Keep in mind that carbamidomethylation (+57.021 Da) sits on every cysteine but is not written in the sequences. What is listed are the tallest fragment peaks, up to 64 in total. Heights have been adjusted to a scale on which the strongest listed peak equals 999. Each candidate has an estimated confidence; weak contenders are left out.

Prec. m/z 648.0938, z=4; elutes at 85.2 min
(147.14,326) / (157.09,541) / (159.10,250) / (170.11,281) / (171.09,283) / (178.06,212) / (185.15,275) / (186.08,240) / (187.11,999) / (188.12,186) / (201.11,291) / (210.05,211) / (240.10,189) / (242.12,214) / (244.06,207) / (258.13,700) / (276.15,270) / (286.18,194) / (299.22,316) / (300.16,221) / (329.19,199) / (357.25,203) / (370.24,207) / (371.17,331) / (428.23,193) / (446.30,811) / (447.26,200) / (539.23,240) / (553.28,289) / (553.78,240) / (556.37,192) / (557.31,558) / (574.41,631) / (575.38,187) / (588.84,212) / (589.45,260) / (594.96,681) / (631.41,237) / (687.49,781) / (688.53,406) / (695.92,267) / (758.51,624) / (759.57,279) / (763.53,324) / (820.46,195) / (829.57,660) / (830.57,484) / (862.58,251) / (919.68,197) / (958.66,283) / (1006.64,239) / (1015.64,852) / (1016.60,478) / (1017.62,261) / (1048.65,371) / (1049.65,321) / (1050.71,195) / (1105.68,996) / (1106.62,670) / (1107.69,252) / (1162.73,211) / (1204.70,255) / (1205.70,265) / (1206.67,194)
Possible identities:
1. VGEAIVHGVGEGVGEALGEAAIQGIEK | 0.99
Modifications: none
Molecular formula: C112H185N31O39
Precursor mass error: +0.6 ppm
Share of listed intensity explained: 55%
Bonds covered: 20 of 26
Neutral mass: 2588.346 Da
Fragment assignments: 1105.68 -> b12 | 1015.64 -> y10 | 446.30 -> y4 | 687.49 -> y6 | 258.13 -> a3 | 1106.62 -> b12 isotope | 829.57 -> y8 | 574.41 -> y5 | 758.51 -> y7 | 157.09 -> b2 | 1016.60 -> y10 isotope | 688.53 -> y6 isotope | 1048.65 -> b11 | 147.14 -> y1 | 763.53 -> b8 | 553.28 -> b12++ | 958.66 -> y9 | 759.57 -> y7 isotope | 276.15 -> y2 | 695.92 -> b15++ | 1204.70 -> b13 | 862.58 -> b9 | 631.41 -> b14++ | 357.25 -> b4 | 447.26 -> y4 isotope | 919.68 -> b10 | 286.18 -> b3 | 556.37 -> y5-H2O | 575.38 -> y5 isotope

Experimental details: Protease used: trypsin. The peptide ions were fragmented by HCD. Fragments were measured at unit resolution, so match them within 0.5 m/z.